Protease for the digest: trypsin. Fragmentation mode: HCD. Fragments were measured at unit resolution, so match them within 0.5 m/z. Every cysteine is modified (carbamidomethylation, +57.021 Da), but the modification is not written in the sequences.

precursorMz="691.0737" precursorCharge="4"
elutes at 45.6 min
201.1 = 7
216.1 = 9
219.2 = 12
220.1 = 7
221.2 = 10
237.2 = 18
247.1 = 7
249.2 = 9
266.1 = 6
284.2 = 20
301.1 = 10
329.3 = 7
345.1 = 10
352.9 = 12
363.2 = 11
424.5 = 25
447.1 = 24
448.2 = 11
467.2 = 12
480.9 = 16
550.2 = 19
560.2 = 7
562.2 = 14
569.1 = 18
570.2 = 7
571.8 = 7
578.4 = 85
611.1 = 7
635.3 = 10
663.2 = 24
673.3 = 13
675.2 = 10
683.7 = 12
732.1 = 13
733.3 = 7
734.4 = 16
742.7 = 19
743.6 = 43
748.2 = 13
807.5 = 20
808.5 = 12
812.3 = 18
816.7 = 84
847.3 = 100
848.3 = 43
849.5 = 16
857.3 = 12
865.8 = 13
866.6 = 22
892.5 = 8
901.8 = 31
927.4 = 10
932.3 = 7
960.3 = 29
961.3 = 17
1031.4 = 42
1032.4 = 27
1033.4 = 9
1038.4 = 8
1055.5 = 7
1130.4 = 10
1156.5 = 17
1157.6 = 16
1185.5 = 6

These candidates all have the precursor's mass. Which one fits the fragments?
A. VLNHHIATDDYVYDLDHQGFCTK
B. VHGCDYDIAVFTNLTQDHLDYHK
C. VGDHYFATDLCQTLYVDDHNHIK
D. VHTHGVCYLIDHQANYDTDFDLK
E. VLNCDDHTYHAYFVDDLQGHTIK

Result: B, VHGCDYDIAVFTNLTQDHLDYHK. Per candidate, the matched b and y ions number 5 for A, 25 for B, 3 for C, 7 for D and 6 for E.

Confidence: 99%
Assignments: 237.2 b2, 284.2 y2, 447.1 y3, 480.9 b8++, 562.2 y4, 569.1 b5, 570.2 b5 13C, 635.3 y10++, 675.2 y5, 732.1 b6 or y18+++, 807.5 y13-H2O++, 812.3 y6, 816.7 y13++, 847.3 b7, 848.3 b7 13C, 865.8 y14++, 892.5 y15-H2O++, 901.8 y15++, 927.4 y7, 932.3 a8, 960.3 b8, 961.3 b8 13C, 1031.4 b9, 1032.4 b9 13C, 1038.4 y8-NH3, 1055.5 y8, 1130.4 b10, 1156.5 y9